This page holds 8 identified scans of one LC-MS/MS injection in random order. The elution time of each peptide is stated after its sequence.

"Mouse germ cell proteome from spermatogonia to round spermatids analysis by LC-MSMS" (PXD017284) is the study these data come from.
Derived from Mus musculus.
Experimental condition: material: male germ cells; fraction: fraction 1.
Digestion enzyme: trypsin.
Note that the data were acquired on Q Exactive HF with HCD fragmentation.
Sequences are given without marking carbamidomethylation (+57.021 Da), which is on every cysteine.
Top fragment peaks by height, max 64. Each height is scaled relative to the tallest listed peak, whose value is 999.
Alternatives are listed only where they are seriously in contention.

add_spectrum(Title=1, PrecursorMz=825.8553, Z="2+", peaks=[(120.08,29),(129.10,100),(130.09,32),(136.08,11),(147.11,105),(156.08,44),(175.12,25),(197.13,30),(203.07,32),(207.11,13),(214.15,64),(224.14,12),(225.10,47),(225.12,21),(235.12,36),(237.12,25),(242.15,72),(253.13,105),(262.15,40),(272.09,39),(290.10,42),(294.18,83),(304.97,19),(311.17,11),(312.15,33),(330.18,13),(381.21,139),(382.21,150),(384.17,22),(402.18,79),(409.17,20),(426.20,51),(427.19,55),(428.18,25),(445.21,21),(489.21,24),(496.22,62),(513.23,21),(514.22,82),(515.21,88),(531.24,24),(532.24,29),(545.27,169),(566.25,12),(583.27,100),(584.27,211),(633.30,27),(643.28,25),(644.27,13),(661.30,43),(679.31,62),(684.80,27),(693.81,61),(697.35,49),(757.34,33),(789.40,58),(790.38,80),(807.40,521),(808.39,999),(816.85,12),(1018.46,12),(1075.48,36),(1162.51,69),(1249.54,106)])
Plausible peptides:
- TYHSSGGGFPDGPESR [secure, 99%]
Annotation:
545.27 → y5
1249.54 → y13
402.18 → b3
1162.51 → y12
496.22 → b10++
693.81 → y14++
262.15 → y2
1075.48 → y11
757.34 → y7
120.08 → Imm-F
684.80 → y14-H2O++
175.12 → y1
237.12 → a2
489.21 → b4
384.17 → b3-H2O
1018.46 → y10
816.85 → parent-H2O++
136.08 → Imm-Y
Elution time: 27.0 minutes

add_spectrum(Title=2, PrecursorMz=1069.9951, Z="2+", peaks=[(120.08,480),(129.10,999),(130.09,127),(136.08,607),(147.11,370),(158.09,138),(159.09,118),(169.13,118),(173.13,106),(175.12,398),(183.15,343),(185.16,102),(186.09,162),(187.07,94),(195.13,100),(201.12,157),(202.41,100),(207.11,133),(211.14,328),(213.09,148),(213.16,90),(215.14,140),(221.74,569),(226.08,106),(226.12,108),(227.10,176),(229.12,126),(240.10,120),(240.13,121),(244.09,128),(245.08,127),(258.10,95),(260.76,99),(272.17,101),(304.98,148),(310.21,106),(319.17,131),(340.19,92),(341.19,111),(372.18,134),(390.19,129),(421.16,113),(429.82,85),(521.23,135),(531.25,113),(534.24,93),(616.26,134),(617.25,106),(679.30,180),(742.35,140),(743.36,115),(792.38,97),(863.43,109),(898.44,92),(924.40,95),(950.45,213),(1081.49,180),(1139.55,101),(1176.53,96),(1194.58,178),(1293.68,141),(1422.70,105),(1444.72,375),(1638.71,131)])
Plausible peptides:
- ENEKDTEVLMSALSAMQDK [secure, 99%]
Annotation:
129.10 → y1-H2O
147.11 → y1
950.45 → y9
1081.49 → y10
679.30 → y6
1194.58 → y11
1293.68 → y12
521.23 → y4
616.26 → b5
390.19 → y3
244.09 → b2
130.09 → y1-NH3
863.43 → y8
226.08 → b2-H2O
1422.70 → y13
792.38 → y7
Elution time: 77.3 minutes

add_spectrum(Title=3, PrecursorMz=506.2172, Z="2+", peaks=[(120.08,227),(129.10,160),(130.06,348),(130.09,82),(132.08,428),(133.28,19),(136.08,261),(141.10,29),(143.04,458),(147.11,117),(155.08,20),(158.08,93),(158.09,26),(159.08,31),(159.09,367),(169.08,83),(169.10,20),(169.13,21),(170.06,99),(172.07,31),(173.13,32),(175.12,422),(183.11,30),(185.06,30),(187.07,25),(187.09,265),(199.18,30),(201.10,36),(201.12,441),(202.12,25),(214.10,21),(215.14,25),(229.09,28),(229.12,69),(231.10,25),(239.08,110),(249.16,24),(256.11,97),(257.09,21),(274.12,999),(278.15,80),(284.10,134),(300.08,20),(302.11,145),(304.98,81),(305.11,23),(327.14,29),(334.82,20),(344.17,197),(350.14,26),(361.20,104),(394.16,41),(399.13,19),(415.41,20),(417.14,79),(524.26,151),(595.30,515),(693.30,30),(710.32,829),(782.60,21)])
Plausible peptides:
- DWDAYWR [secure, 99%]
Annotation:
274.12 → a2
710.32 → y5
595.30 → y4
175.12 → y1
159.09 → Imm-W
136.08 → Imm-Y
344.17 → y2-NH3
524.26 → y3
302.11 → b2
284.10 → b2-H2O
361.20 → y2
417.14 → b3
159.08 → DA-CO internal
693.30 → y5-NH3
158.09 → y1-NH3
187.07 → DA internal
399.13 → b3-H2O
Elution time: 66.7 minutes

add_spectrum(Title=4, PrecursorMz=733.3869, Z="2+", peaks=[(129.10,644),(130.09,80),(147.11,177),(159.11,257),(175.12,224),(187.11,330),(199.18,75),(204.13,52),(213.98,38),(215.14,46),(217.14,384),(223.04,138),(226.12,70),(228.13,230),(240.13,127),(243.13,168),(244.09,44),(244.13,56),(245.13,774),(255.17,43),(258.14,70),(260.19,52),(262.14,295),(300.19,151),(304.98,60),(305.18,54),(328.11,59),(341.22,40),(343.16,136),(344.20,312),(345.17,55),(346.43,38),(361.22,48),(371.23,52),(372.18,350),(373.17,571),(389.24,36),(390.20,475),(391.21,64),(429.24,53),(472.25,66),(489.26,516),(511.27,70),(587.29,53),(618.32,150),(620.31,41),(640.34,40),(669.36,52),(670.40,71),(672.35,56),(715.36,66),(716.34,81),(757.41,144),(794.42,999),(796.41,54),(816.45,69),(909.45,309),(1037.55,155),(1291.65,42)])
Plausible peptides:
- SVLEKDPSVHQAR [secure, 99%]
Annotation:
794.42 → y7
373.17 → EKD internal
187.11 → b2
909.45 → y8
159.11 → a2
175.12 → y1
1037.55 → y9
300.19 → b3
511.27 → y4
672.35 → b6
429.24 → b4
371.23 → LEK internal
1291.65 → b12
620.31 → PSVHQA internal
640.34 → y11++
Elution time: 17.0 minutes

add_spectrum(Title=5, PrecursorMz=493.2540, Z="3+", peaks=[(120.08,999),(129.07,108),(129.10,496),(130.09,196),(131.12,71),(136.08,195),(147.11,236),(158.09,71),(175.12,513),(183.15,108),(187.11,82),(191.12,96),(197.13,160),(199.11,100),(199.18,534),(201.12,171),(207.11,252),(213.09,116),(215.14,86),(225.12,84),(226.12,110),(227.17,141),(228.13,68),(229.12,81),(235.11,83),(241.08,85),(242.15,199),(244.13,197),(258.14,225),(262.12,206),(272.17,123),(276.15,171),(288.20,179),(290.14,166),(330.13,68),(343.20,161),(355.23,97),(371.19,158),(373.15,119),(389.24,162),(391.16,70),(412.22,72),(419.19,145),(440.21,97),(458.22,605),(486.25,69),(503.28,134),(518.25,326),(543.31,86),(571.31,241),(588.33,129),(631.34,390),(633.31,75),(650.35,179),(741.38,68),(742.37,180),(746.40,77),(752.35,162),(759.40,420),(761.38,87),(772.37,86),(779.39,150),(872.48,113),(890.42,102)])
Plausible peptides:
- KDVDIQEFNLEK [secure, 99%]
Annotation:
120.08 → Imm-F
458.22 → b4
129.10 → y1-H2O
571.31 → b5
147.11 → y1
258.14 → y2-H2O
244.13 → b2
130.09 → y1-NH3
650.35 → y5
276.15 → y2
389.24 → y3
343.20 → b3
371.19 → IQE internal
779.39 → y6
503.28 → y4
373.15 → EFN-H2O internal
226.12 → b2-H2O
890.42 → y7-NH3
440.21 → b4-H2O
761.38 → y6-H2O
412.22 → y10+++
391.16 → EFN internal
486.25 → y4-NH3
330.13 → DVD internal
Elution time: 49.8 minutes

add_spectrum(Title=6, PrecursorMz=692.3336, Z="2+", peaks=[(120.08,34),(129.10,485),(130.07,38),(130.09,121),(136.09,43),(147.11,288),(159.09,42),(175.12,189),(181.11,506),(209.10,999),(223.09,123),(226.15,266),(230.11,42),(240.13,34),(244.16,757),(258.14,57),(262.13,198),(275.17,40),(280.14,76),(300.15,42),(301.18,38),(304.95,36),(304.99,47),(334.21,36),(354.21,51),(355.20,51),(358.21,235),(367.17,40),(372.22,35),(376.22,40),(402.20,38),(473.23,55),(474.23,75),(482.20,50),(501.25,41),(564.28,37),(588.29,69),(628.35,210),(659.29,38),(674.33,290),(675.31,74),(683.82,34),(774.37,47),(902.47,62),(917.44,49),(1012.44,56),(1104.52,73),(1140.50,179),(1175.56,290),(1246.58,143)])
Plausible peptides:
- HAASDKWSEQPK [secure, 99%]
Annotation:
209.10 → b2
244.16 → y2
181.11 → a2
129.10 → y1-H2O
1175.56 → y10
147.11 → y1
226.15 → y2-H2O
262.13 → b3-H2O
1140.50 → b10
1246.58 → y11
130.09 → y1-NH3
280.14 → b3
1104.52 → y9
588.29 → y5
902.47 → y7
1012.44 → b9
354.21 → y3-H2O
355.20 → y3-NH3
482.20 → b5
774.37 → y6
159.09 → Imm-W
230.11 → AAS internal
367.17 → b4
402.20 → ASDK internal
372.22 → y3
683.82 → parent-NH3++
Elution time: 14.4 minutes

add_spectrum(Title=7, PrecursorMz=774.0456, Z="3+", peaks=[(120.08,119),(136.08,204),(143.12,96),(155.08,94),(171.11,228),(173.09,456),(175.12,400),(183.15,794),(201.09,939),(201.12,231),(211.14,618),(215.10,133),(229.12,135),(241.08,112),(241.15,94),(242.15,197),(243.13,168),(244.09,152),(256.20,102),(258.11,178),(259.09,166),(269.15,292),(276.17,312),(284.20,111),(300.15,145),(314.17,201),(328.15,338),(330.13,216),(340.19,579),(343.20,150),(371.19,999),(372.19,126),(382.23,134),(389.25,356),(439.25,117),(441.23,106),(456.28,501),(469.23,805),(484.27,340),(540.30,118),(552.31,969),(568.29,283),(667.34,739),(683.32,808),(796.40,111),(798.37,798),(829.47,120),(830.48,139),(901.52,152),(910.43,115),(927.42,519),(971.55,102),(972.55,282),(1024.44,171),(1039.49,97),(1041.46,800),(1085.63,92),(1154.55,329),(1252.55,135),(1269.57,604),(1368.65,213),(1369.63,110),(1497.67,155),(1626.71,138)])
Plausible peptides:
- AELGIPLEEVDLNEMDYLTR [secure, 99%]
Annotation:
371.19 → b4
552.31 → y4
201.09 → b2
683.32 → PLEEVD internal
469.23 → PLEE internal
1041.46 → y8
798.37 → y6
183.15 → IP-CO internal
667.34 → y5
211.14 → IP internal
1269.57 → y10
340.19 → PLE internal
927.42 → y7
456.28 → a5
173.09 → a2
175.12 → y1
389.25 → y3
484.27 → b5
1154.55 → y9
276.17 → y2
568.29 → PLEEV internal
171.11 → LG internal
1368.65 → y11
136.08 → Imm-Y
314.17 → b3
1024.44 → y8-NH3
243.13 → EL internal
259.09 → EE internal
1497.67 → y12
244.09 → NE internal
343.20 → a4
300.15 → ELG internal
1626.71 → y13
229.12 → EV internal
1252.55 → y10-NH3
215.10 → VD internal
241.08 → EE-H2O internal
284.20 → LGI internal
143.12 → LG-CO internal
Elution time: 83.9 minutes

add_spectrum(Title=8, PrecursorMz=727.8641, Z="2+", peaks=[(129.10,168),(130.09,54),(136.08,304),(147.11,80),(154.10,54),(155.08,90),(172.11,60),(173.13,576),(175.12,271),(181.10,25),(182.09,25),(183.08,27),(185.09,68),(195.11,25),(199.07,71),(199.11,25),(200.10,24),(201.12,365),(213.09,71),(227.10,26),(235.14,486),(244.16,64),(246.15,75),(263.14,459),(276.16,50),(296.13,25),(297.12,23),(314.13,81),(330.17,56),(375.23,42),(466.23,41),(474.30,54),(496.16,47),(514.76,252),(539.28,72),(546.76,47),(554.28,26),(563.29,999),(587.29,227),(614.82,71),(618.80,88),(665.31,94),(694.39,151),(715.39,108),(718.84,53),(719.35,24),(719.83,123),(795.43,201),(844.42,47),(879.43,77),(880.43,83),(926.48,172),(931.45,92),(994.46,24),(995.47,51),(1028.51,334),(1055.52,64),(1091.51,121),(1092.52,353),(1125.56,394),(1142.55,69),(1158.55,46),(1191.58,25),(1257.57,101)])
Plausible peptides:
- SLEPPSEKPWER [secure, 99%]
Annotation:
563.29 → y9++
173.13 → a2
1125.56 → y9
201.12 → b2
1028.51 → y8
175.12 → y1
514.76 → y8++
587.29 → y4
715.39 → y5
931.45 → y7
618.80 → y10-H2O++
314.13 → PSE internal
539.28 → PPSEK internal
185.09 → PS internal
330.17 → b3
466.23 → y7++
554.28 → y9-H2O++
227.10 → EP internal
199.11 → EP-CO internal
296.13 → PSE-H2O internal
195.11 → PP internal
719.35 → parent-NH3++
Elution time: 40.2 minutes